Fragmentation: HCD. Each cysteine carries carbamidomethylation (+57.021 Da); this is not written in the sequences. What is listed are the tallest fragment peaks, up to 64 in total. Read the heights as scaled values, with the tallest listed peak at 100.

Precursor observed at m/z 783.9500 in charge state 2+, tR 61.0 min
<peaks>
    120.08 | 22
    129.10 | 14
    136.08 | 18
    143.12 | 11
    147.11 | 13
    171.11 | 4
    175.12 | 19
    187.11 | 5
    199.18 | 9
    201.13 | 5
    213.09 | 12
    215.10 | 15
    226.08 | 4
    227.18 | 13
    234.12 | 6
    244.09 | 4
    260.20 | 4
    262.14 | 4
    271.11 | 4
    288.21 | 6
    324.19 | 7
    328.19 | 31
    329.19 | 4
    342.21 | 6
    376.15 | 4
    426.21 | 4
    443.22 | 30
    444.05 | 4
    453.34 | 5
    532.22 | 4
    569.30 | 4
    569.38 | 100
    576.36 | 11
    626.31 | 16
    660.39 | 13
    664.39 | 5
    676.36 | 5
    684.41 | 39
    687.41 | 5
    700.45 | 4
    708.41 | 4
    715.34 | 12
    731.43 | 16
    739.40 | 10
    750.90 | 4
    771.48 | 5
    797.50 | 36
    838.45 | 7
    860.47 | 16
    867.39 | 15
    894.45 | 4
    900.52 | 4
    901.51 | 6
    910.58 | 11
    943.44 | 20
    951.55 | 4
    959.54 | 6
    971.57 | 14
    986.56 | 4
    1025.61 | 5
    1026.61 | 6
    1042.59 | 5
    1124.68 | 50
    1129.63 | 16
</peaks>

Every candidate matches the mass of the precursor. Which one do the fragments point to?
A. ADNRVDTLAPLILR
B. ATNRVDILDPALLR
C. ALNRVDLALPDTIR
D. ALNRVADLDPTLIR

B
Matched b and y fragment ions: 3 for A, 8 for B, 2 for C and 2 for D.

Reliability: 0.99
Annotated peaks: 175.12 [y1]; 288.21 [y2]; 328.19 [int. VDI]; 342.21 [int. DIL]; 426.21 [b4-NH3]; 569.38 [y5]; 684.41 [y6]; 797.50 [y7]; 910.58 [y8]; 1025.61 [y9]; 1026.61 [y9 13C]; 1124.68 [y10]